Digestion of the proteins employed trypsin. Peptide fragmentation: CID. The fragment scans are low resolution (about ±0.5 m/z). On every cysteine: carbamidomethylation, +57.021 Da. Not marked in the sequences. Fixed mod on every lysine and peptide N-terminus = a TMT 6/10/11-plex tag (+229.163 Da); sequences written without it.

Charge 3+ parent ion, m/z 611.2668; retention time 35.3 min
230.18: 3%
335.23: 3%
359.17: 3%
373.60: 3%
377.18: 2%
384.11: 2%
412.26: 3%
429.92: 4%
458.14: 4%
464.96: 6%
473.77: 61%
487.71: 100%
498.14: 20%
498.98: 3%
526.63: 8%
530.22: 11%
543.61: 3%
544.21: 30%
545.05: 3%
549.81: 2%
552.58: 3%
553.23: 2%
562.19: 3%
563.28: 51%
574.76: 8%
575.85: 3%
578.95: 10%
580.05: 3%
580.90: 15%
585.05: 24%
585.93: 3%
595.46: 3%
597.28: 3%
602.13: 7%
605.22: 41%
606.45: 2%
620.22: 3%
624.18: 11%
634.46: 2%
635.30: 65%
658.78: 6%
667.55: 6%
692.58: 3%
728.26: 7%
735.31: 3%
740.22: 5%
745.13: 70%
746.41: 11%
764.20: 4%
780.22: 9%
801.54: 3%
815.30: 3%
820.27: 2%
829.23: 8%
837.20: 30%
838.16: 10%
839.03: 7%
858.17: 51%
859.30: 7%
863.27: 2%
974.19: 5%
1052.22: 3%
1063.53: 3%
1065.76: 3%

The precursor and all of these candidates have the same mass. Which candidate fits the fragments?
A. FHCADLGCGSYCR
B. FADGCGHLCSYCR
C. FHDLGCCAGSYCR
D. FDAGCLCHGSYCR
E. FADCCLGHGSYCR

B, FADGCGHLCSYCR. Matched b and y fragment ions: 16 for A, 24 for B, 10 for C, 16 for D and 12 for E.

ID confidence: very strong
Annotated peaks: 487.71 b7(2+); 745.13 y5; 635.30 y10(2+); 563.28 b3; 858.17 y6; 605.22 precursor-H2O(3+); 544.21 b8(2+); 837.20 b6; 585.05 y4; 498.14 y3 or y7(2+); 624.18 b9(2+); 838.16 b6+i; 780.22 b5; 526.63 y8(2+); 829.23 b12(2+); 859.30 y6+i; 974.19 b7; 620.22 b4; 585.93 y4+i; 692.58 y11(2+); 1052.22 y8; 377.18 b1